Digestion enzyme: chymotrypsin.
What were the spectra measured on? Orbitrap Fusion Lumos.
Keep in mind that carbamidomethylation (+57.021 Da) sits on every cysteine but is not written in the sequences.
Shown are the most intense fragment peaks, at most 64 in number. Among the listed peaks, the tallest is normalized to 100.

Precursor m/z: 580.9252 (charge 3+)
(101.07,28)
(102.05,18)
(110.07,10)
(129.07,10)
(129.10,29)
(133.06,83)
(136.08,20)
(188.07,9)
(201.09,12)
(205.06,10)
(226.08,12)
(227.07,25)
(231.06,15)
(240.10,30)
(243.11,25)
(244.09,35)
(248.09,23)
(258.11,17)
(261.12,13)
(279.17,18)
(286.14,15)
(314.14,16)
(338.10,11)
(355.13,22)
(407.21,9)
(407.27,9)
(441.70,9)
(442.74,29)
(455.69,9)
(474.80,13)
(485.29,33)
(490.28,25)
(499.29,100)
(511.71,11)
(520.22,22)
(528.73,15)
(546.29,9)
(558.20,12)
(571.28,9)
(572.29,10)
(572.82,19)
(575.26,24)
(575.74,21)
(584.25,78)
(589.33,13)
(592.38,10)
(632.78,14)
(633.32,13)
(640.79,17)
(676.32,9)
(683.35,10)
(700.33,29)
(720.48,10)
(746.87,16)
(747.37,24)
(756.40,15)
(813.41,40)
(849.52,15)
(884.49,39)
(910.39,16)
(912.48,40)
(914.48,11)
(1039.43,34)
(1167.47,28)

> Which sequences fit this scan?
NNM(+15.99)RSQYEQLAEQN
Conf.: 99%
Also possible: n/a

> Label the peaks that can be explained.
101.07 [imm(Q)]; 102.05 [imm(E)]; 133.06 [y1+]; 136.08 [imm(Y)]; 243.11 [y2-H2O+]; 244.09 [y2-NH3+]; 258.11 [b4-NH3++]; 261.12 [y2+]; 455.69 [b7++]; 511.71 [b8-NH3++]; 520.22 [b8++]; 575.26 [p-NH3+++]; 575.74 [b9-NH3++]; 584.25 [b9++]; 640.79 [b10++]; 676.32 [b11++]; 910.39 [b7+]; 1039.43 [b8+]; 1167.47 [b9+]

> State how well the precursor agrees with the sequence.
The computed m/z is 580.9250; the error is therefore +0.3 ppm.

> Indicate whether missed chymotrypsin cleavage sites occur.
The peptide has 2, after Y7 and L10.

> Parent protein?
Keratin, type I cytoskeletal 10 (KRT10, P13645), residues 319 to 332.

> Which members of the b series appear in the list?
b7, b8, b9, b10 and b11.